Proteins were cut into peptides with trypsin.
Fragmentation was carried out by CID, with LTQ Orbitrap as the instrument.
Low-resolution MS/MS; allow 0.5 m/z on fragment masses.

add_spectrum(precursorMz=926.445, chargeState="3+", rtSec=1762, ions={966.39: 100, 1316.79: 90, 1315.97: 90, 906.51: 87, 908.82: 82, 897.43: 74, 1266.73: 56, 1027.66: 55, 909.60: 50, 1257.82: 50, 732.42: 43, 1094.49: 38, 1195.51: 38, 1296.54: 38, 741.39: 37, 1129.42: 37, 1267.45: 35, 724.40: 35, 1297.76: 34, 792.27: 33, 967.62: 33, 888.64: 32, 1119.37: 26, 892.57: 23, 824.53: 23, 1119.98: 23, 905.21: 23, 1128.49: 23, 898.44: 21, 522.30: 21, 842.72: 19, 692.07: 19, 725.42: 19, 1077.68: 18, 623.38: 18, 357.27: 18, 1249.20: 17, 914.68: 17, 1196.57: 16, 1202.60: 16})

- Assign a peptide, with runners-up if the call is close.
  GDHVIIGGGM[Oxidation]DAQDVTTQGGQTTFEVK
Match confidence: 98%

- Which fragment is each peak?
  522.30 y(4)
623.38 y(5) +T
724.40 y(6) +T
966.39 y(9) +GGQ
1094.49 y(10) +Q
1195.51 y(11) +T
1296.54 y(12) +T
1267.45 b(13)
692.07 b(14) 2+ +D
741.39 b(15) 2+ +V
792.27 b(16) 2+ +T
842.72 b(17) 2+ +T
906.51 b(18) 2+ +Q
1027.66 b(21) 2+ +GGQ
1077.68 b(22) 2+ +T
1266.73 b(25) 2+ +TFE
1315.97 b(26) 2+ +V
732.42 b(15)-H2O 2+
897.43 b(18)-H2O 2+
1119.37 b(23)-H2O 2+ or y(22)-H2O 2+
1128.49 y(22) 2+ or b(23) 2+
725.42 y(6) iso1
1196.57 y(11) iso1

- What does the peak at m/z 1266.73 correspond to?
  The signal at m/z 1266.73 is annotated b(25) 2+: the first 25 residues (GDHVIIGGGMDAQDVTTQGGQTTFE), charge 2+.